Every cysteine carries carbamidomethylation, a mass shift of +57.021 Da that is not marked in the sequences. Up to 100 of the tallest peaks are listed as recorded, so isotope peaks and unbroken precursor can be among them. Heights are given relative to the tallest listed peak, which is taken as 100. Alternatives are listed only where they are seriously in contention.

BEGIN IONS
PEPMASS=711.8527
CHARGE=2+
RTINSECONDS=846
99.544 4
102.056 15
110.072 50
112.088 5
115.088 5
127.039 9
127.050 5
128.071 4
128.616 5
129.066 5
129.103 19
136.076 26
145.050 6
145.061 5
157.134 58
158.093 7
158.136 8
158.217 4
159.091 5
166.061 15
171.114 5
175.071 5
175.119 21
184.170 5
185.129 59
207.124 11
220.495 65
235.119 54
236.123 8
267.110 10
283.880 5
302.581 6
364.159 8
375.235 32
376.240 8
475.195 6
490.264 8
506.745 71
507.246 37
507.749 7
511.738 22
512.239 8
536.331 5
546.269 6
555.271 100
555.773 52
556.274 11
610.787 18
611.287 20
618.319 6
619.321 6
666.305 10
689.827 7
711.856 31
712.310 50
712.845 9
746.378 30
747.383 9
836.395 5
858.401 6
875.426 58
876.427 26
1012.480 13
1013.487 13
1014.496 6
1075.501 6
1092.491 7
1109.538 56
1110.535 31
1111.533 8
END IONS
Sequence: ALEPHEQQDSLR
Reliability: 99%
Mods: none
Calculated mass: 1421.6899 Da
Precursor error: +0.7 ppm
Order taken from the database: A1-L2, S10-L11
Matched peaks:
mz,ion
102.056,Imm-E
110.072,Imm-H
112.088,Imm-R-NH3
157.134,a2
158.093,y1-NH3
158.136,a2 isotope
175.119,y1
185.129,b2
207.124,int. PH-CO
235.119,int. PH
236.123,int. PH isotope
267.110,int. HE
364.159,int. EPH
375.235,y3
376.240,y3 isotope
490.264,y4
506.745,y8++
507.246,y8++ isotope
507.749,y8++ 2nd isotope
546.269,y9-H2O++
555.271,y9++
555.773,y9++ isotope
556.274,y9++ 2nd isotope
610.787,y10-H2O++
611.287,y10-NH3++
618.319,y5
711.856,parent++
746.378,y6
747.383,y6 isotope
858.401,y7-NH3
875.426,y7
876.427,y7 isotope
1012.480,y8
1013.487,y8 isotope
1014.496,y8 2nd isotope
1092.491,y9-NH3
1109.538,y9
1110.535,y9 isotope
1111.533,y9 2nd isotope

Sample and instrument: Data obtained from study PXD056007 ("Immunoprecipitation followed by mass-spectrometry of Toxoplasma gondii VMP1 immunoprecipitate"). Sample organism: Toxoplasma gondii RH. Tachyzoites lysed in NP-40 buffer; anti-HA immunoprecipitation with protein A/G magnetic beads; short SDS-PAGE, in-gel trypsin digestion; LC-MS/MS on Q Exactive HF with HCD fragmentation. Sample conditions: strain: RH TIR1; material: tachyzoites grown in human foreskin fibroblasts; genotype: VMP1 auxin-inducible degron, HA-tagged; treatment: no auxin (IAA); time: 48 h post-infection; extract: anti-HA immunoprecipitate. Protein digestion was performed with trypsin. Instrument used: Q Exactive HF. Fragmentation used: HCD.